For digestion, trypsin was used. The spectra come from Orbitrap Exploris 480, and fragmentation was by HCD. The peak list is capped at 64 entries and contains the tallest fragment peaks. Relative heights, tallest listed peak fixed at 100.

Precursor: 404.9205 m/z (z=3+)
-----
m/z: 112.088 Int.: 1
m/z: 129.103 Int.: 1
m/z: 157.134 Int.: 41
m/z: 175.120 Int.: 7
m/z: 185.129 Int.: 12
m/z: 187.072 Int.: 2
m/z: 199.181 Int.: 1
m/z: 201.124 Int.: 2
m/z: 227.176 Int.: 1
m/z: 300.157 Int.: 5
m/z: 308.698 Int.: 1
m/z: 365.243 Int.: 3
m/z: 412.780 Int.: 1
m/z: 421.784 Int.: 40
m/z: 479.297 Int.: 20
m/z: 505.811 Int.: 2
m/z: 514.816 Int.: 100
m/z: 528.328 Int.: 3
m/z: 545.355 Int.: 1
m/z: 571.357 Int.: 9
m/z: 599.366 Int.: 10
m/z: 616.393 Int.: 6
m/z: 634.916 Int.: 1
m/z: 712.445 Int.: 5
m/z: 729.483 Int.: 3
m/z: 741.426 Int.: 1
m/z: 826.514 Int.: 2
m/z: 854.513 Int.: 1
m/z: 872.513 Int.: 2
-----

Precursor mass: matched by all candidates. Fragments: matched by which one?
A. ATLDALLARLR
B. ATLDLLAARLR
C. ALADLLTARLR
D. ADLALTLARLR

Choice C, ALADLLTARLR. Per candidate, the matched b and y ions number 2 for A, 2 for B, 10 for C and 7 for D.

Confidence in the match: 98%
Peaks accounted for:
R-NH3 immonium: 112.088
a2: 157.134
y1: 175.120
b2: 185.129
AD internal: 187.072
LL-CO internal: 199.181
LL internal: 227.176
LAD internal: 300.157
y5++: 308.698
y6++: 365.243
y7-H2O++: 412.780
y7++: 421.784
y8++: 479.297
y9-H2O++: 505.811
y9++: 514.816
y10++: 571.357
y5-NH3: 599.366
y5: 616.393
y6-NH3: 712.445
y6: 729.483